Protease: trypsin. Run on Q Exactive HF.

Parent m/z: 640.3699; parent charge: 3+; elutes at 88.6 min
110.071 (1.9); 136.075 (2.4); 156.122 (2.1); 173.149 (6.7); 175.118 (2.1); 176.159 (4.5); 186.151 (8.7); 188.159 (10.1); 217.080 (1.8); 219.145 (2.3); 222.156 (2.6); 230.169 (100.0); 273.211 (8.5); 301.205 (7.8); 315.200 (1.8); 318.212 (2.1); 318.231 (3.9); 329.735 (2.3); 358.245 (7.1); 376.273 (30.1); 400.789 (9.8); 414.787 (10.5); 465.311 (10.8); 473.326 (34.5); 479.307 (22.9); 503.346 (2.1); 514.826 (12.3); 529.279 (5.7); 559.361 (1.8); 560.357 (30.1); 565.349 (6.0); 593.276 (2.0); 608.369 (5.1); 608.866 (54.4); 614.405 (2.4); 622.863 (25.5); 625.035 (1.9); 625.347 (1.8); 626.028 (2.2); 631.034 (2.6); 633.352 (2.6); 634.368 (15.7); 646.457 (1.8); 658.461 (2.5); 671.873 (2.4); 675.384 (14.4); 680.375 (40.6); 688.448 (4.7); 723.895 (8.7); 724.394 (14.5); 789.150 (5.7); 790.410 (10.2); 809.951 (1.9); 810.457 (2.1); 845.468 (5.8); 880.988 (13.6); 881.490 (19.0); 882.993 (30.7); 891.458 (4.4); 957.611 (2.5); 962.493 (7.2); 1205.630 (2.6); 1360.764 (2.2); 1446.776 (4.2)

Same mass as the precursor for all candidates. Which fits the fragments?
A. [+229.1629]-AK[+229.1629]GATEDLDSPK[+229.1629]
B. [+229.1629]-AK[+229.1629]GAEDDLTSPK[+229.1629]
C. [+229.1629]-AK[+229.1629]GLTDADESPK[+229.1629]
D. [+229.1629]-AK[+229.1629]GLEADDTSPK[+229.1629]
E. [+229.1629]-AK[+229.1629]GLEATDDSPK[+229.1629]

[+229.1629]-AK[+229.1629]GLEATDDSPK[+229.1629], option E. Matched ions (b and y): 13 for A, 11 for B, 13 for C, 17 for D and 21 for E.

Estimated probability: 0.99
Labelled peaks: y1 (376.273), y2 (473.326), y3 (560.357), y4 (675.384), y5 (790.410), y6 (891.458), y7 (962.493), y11++ (809.951), b1 (301.205), b2 (658.461), b2++ (329.735), b3++ (358.245), b4++ (414.787), b5 (957.611), b5++ (479.307), b6++ (514.826), b7++ (565.349), b8++ (622.863), b9++ (680.375), b10 (1446.776), b10++ (723.895), a1 (273.211), prec-H2O+++ (634.368), internal-TD (217.080), intact tag (230.169), b10++ M+1 (724.394), y11++ M+1 (810.457)